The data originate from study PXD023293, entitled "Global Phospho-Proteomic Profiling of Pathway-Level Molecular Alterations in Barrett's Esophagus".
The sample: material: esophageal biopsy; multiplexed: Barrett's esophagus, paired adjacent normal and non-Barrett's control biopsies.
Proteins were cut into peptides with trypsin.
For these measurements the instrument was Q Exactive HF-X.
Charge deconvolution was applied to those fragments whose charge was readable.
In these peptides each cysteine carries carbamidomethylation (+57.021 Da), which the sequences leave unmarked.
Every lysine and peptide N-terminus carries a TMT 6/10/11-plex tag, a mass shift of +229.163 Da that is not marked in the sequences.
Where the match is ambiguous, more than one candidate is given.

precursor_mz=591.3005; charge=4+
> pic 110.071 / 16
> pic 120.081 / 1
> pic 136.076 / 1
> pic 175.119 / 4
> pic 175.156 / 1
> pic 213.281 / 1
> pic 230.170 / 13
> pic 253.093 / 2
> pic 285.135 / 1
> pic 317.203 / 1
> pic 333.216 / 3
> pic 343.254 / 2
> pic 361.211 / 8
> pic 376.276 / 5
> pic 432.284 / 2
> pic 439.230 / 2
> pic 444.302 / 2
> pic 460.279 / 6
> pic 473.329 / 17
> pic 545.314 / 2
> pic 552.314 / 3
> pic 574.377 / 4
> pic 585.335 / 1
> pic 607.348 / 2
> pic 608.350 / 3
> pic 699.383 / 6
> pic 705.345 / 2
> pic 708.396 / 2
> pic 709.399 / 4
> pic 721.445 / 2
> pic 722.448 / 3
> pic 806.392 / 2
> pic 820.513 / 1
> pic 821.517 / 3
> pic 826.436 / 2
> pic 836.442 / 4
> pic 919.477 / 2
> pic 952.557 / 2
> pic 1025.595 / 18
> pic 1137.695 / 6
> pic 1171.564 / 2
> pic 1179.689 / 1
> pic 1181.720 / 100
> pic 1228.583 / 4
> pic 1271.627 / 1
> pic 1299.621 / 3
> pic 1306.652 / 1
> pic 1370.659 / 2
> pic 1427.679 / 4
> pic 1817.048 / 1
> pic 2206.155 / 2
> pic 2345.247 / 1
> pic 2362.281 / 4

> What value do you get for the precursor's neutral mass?
Subtract 1.00728 from the m/z and multiply the result by 4: 2361.173 Da.

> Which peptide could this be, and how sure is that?
LSDCTIHDGAAGVHFIYTR
Estimated probability: 99%

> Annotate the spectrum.
110.071: imm. H, 230.170: cleaved tag, 699.383: y5, 1427.679: b12, 1228.583: b9, 175.119: y1, 836.442: y6, 552.314: y4, 1299.621: b10, 806.392: b5, 343.254: b1, 545.314: b3, 919.477: b6, 1370.659: b11, 705.345: b4, 439.230: y3, 1171.564: b8, 120.081: imm. F, 1271.627: a10, 136.076: imm. Y, 1306.652: y12

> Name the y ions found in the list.
y1, y3, y4, y5, y6 and y12.

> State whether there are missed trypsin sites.
No.

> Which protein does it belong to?
Heterogeneous nuclear ribonucleoprotein F (HNRNPF, P52597), residues 31 to 49.

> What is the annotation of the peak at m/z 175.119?
The signal at m/z 175.119 is annotated y1: the last residue (R), charge 1+.